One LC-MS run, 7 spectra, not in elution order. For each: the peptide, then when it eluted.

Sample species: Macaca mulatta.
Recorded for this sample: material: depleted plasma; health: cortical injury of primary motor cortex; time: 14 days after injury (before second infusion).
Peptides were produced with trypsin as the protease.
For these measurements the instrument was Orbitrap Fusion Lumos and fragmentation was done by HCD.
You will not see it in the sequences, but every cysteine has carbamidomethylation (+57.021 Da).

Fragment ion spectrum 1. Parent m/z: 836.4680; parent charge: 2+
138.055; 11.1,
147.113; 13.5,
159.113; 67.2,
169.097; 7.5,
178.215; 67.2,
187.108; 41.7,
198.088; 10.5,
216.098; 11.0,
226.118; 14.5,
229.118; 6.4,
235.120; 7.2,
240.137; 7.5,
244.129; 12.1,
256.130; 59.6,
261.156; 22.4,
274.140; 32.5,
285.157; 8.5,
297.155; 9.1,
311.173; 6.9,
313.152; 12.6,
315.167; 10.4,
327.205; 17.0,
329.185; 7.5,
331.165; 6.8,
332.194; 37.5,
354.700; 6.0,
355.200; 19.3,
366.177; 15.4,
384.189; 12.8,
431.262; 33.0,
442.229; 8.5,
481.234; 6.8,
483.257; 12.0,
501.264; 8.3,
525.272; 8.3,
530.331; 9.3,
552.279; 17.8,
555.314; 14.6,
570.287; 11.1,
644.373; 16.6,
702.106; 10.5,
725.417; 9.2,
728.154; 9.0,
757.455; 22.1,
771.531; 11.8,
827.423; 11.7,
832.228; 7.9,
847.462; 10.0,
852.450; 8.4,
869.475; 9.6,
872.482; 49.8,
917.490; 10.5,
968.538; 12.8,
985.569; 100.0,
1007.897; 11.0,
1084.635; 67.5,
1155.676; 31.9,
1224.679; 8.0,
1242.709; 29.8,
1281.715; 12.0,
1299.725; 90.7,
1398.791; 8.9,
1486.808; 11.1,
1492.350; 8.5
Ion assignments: 147.113 y1+ | 261.156 y2+ | 332.194 y3+ | 431.262 y4+ | 530.331 y5+ | 644.373 y6+ | 757.455 y7+ | 872.482 y8+ | 985.569 y9+ | 1084.635 y10+ | 1155.676 y11+ | 1242.709 y12+ | 1299.725 y13+ | 1398.791 y14+ | 187.108 b2+ | 274.140 b3+ | 244.129 y2-NH3+ | 315.167 y3-NH3+ | 968.538 y9-NH3+ | 1281.715 y13-H2O+ | 169.097 b2-H2O+ | 256.130 b3-H2O+ | 355.200 b4-H2O+ | 570.287 b7-H2O+ | 159.113 a2+ | 198.088 int GSA-H2O | 216.098 int GSA | 229.118 int LD | 285.157 int VAN | 327.205 int LNV | 442.229 int DLNV
Possible sequences:
1) SVSVGSAVLDLNVVANK | very strong, 99%
RT: 111.4 min

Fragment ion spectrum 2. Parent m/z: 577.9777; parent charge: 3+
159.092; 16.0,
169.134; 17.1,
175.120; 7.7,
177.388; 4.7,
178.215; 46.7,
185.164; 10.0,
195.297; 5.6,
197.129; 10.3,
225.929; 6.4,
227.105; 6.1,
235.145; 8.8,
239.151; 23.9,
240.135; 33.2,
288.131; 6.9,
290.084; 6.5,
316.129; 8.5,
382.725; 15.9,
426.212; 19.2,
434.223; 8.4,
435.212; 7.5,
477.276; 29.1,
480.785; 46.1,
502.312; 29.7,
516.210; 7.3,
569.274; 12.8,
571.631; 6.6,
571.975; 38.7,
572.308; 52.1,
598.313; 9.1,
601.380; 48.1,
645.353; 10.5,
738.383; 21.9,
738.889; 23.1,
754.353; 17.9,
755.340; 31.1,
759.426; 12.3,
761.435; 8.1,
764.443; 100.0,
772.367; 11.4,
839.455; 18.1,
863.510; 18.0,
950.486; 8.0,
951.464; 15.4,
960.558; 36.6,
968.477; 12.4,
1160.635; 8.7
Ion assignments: 502.312 y4+ | 601.380 y5+ | 764.443 y6+ | 382.725 y6++ | 863.510 y7+ | 960.558 y8+ | 480.785 y8++ | 1160.635 y10+ | 645.353 y11++ | 738.383 y12++ | 772.367 b6+ | 435.212 b7++ | 968.477 b8+ | 239.151 b2-H2O+ | 240.135 b2-NH3+ | 426.212 b3-NH3+ | 754.353 b6-H2O+ | 755.340 b6-NH3+ | 950.486 b8-H2O+ | 951.464 b8-NH3+ | 571.975 precursor-H2O+++ | 572.308 precursor-NH3+++ | 169.134 int PV-CO | 197.129 int PV | 227.105 int EP | 316.129 int WE | 516.210 int WEAE | 159.092 immonium W | 738.889 y12++ 13C
Possible sequences:
1) QKWEAEPVYVQRAK | very strong, 99%
RT: 36.2 min

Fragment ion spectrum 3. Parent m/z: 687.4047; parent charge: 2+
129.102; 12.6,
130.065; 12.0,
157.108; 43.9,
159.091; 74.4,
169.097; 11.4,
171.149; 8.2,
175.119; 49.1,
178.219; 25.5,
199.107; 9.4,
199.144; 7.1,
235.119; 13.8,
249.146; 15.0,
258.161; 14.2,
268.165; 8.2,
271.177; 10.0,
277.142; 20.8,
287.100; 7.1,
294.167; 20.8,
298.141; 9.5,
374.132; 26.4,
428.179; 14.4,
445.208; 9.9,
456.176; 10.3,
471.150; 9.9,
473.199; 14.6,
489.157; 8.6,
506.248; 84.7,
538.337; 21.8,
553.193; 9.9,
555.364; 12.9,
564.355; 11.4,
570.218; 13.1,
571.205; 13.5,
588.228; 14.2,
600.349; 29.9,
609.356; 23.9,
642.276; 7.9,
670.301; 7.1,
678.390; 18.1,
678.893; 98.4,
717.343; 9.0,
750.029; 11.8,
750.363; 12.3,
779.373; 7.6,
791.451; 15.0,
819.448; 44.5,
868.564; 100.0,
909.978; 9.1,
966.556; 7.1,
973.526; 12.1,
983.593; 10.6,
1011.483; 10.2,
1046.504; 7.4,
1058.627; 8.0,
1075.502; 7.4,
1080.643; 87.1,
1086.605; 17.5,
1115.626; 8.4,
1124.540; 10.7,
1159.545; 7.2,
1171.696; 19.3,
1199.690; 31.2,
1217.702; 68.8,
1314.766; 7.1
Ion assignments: 175.119 y1+ | 555.364 y5+ | 868.564 y8+ | 983.593 y9+ | 1080.643 y10+ | 1217.702 y11+ | 609.356 y11++ | 294.167 b2+ | 506.248 b4+ | 819.448 b7+ | 973.526 b9+ | 1086.605 b10+ | 1199.690 b11+ | 600.349 b11++ | 157.108 y1-H2O+ | 271.177 y2-NH3+ | 538.337 y5-NH3+ | 966.556 y9-NH3+ | 277.142 b2-NH3+ | 791.451 a7+ | 1171.696 a11+ | 678.893 precursor-NH3++ | 235.119 int HP | 268.165 int IPG
Possible sequences:
1) RHPDLSIPGLLR | very strong, 99%
RT: 74.7 min

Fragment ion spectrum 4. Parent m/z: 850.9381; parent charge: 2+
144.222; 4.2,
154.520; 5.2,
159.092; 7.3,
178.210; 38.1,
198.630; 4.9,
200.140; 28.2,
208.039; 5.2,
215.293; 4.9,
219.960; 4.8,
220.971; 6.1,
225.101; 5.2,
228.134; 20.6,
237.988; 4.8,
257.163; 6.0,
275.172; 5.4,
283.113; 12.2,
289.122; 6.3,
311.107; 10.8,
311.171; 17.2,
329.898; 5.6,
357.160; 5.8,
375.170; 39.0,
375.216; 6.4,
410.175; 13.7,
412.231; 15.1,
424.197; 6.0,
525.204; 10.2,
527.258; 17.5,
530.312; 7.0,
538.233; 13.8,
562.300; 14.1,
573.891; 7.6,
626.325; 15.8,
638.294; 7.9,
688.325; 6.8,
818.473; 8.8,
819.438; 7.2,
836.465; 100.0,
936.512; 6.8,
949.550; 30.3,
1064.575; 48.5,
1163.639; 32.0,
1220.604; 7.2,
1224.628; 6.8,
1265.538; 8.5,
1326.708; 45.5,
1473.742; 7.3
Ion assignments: 275.172 y2+ | 412.231 y3+ | 527.258 y4+ | 626.325 y5+ | 836.465 y7+ | 949.550 y8+ | 1064.575 y9+ | 1163.639 y10+ | 1326.708 y11+ | 1473.742 y12+ | 228.134 b2+ | 375.170 b3+ | 538.233 b4+ | 257.163 y2-H2O+ | 819.438 y7-NH3+ | 311.171 b3-CH4SO+ | 357.160 b3-H2O+ | 200.140 a2+ | 283.113 int M(ox)Y-CO | 311.107 int M(ox)Y | 410.175 int M(ox)YV | 525.204 int M(ox)YVD | 562.300 int PIVDH
Possible sequences:
1) NLM(ox)YVDIPIVDHQK | very strong, 99%
RT: 88.3 min

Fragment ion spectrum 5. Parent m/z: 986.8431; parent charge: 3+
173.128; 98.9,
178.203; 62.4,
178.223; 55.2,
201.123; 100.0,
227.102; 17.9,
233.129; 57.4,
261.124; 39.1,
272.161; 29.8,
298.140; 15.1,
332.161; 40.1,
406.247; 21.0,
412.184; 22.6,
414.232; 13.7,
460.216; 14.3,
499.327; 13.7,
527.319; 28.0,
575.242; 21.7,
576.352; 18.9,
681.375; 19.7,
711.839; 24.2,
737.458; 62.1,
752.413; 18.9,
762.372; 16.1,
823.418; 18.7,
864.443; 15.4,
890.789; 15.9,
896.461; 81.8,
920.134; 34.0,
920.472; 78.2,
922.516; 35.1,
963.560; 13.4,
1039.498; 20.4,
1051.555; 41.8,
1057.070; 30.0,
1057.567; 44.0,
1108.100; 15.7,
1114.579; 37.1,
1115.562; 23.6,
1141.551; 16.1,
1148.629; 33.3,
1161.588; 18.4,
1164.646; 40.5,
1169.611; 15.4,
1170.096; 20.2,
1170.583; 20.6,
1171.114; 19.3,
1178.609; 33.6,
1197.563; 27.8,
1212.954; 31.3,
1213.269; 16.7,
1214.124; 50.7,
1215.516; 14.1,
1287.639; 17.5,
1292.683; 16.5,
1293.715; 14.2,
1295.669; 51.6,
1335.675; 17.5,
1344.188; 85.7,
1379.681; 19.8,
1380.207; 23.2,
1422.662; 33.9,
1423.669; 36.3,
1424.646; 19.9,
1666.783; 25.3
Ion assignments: 406.247 y3+ | 681.375 y5+ | 752.413 y6+ | 922.516 y8+ | 1051.555 y9+ | 1164.646 y10+ | 1057.070 y18++ | 1114.579 y19++ | 1178.609 y20++ | 1214.124 y21++ | 1295.669 y22++ | 1344.188 y23++ | 896.461 y23+++ | 920.134 y24+++ | 201.123 b2+ | 272.161 b3+ | 1169.611 y20-H2O++ | 1170.096 y20-NH3++ | 1335.675 y23-NH3++ | 173.128 a2+ | 332.161 int APY | 460.216 int PYAQ | 575.242 int PYAQD | 920.472 y24+++ 13C | 1057.567 y18++ 13C
Possible sequences:
1) SLAPYAQDAQEKLNHQLEGLAFQMKK | very strong, 99%
RT: 103.1 min

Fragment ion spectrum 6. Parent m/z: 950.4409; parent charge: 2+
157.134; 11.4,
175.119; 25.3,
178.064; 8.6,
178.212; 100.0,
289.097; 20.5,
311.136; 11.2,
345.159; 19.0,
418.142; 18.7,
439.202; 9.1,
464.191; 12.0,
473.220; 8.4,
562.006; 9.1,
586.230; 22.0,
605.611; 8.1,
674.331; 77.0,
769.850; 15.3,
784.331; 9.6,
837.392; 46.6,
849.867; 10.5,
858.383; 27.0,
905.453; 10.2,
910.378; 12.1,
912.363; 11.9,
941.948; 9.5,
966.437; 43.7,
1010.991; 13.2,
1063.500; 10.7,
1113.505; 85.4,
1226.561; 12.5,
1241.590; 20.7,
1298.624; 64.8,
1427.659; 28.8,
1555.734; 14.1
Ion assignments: 175.119 y1+ | 464.191 y3+ | 674.331 y5+ | 837.392 y6+ | 966.437 y7+ | 1113.505 y8+ | 1241.590 y9+ | 1298.624 y10+ | 1427.659 y11+ | 1555.734 y12+ | 858.383 y13++ | 345.159 b3+ | 473.220 b4+ | 1063.500 b9+ | 1226.561 b10+ | 769.850 y12-NH3++ | 849.867 y13-NH3++ | 157.134 a2+ | 289.097 int CQ | 418.142 int CQE
Possible sequences:
1) AICQEGKFEYPICER | very strong, 99%
RT: 58.7 min

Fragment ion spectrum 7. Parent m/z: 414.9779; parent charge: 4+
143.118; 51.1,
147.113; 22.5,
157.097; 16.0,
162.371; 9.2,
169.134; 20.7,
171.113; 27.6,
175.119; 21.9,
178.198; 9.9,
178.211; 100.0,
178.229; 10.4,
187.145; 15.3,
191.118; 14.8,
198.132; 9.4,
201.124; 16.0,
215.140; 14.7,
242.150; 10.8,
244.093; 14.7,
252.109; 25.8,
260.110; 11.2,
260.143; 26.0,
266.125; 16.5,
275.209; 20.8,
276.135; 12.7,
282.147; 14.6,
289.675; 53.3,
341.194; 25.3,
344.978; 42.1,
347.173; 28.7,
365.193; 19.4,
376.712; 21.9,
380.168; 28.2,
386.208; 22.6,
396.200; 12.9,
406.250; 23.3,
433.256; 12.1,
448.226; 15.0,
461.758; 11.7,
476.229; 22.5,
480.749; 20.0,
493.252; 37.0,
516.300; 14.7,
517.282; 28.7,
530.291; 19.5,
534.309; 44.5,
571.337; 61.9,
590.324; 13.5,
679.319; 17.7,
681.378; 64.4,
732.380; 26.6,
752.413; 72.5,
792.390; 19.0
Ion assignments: 147.113 y1+ | 275.209 y2+ | 406.250 y3+ | 534.309 y4+ | 681.378 y5+ | 341.194 y5++ | 752.413 y6+ | 376.712 y6++ | 433.256 y7++ | 461.758 y8++ | 365.193 b3+ | 493.252 b4+ | 792.390 b7+ | 516.300 y4-H2O+ | 517.282 y4-NH3+ | 476.229 b4-NH3+ | 242.150 int GLA | 347.173 int AFQ | 380.168 int NHQ
Possible sequences:
1) LNHQLEGLAFQMKK | very strong, 99%
RT: 56.8 min